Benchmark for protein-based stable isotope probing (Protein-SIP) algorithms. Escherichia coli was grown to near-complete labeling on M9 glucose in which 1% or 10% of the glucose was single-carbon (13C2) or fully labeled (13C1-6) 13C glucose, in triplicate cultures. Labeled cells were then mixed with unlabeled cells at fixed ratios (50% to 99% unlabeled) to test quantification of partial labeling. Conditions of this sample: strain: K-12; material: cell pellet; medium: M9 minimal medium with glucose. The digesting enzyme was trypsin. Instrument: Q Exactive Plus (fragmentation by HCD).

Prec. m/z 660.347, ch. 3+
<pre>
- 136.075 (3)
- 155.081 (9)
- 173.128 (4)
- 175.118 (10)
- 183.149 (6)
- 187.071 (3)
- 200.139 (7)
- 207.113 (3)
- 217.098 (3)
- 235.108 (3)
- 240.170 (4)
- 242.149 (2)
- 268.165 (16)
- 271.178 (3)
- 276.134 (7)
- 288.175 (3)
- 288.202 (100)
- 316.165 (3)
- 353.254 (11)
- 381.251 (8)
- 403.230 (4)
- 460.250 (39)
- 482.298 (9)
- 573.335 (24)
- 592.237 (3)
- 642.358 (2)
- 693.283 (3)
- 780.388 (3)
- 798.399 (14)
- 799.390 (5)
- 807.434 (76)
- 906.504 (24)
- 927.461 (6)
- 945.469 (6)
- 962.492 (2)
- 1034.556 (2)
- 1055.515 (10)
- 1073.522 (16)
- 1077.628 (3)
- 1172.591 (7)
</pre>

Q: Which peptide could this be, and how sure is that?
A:
1. GPILTDSGGFQVFSLGDIR [0.99]

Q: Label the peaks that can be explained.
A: y2 = 288.20 | y7 = 807.43 | y4 = 460.25 | y8 = 906.50 | y5 = 573.34 | b3 = 268.17 | b11 = 1073.52 | b9 = 798.40 | a4 = 353.25 | b11-H2O = 1055.52 | y1 = 175.12 | b2 = 155.08 | b5 = 482.30 | b4 = 381.25 | b12 = 1172.59 | FQ internal = 276.13 | b10 = 945.47 | b10-H2O = 927.46 | a3 = 240.17 | y3 = 403.23 | b9-H2O = 780.39 | FS internal = 235.11 | y2-NH3 = 271.18 | FS-H2O internal = 217.10 | FS-CO internal = 207.11 | y9 = 1034.56 | y6-H2O = 642.36

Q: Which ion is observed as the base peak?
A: m/z: 288.202 | Ion: y2 | Description: the last 2 residues (IR), charge 1+